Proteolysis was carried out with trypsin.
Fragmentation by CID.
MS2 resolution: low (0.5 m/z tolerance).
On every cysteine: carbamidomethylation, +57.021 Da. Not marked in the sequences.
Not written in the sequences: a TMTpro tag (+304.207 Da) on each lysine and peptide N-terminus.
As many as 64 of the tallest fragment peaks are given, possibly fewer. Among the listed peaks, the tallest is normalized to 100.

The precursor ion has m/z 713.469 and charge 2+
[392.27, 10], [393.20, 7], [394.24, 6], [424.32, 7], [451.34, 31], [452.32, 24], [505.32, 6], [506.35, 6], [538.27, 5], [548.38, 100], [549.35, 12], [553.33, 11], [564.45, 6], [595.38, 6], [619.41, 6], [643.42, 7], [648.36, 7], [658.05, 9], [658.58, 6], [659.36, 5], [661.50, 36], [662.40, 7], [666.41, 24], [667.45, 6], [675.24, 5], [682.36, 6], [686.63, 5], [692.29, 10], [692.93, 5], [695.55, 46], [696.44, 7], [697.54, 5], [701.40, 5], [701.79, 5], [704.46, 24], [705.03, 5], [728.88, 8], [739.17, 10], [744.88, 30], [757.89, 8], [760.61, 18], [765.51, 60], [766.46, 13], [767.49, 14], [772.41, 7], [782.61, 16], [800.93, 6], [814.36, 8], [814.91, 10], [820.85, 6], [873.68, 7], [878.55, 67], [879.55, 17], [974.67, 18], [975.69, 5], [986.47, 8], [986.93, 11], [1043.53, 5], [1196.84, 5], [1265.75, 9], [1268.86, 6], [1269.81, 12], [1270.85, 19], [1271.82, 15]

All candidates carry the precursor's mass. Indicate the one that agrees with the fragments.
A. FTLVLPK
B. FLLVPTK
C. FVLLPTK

A

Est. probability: 99%
Annotation: 451.34 -> y(1); 548.38 -> y(2); 661.50 -> y(3); 760.61 -> y(4); 873.68 -> y(5); 974.67 -> y(6); 452.32 -> b(1); 553.33 -> b(2); 666.41 -> b(3); 765.51 -> b(4); 878.55 -> b(5); 975.69 -> b(6); 643.42 -> y(3)-18; 648.36 -> b(3)-18; 424.32 -> a(1); 704.46 -> p-18^2+; 549.35 -> y(2) iso1; 662.40 -> y(3) iso1; 667.45 -> b(3) iso1; 766.46 -> b(4) iso1; 879.55 -> b(5) iso1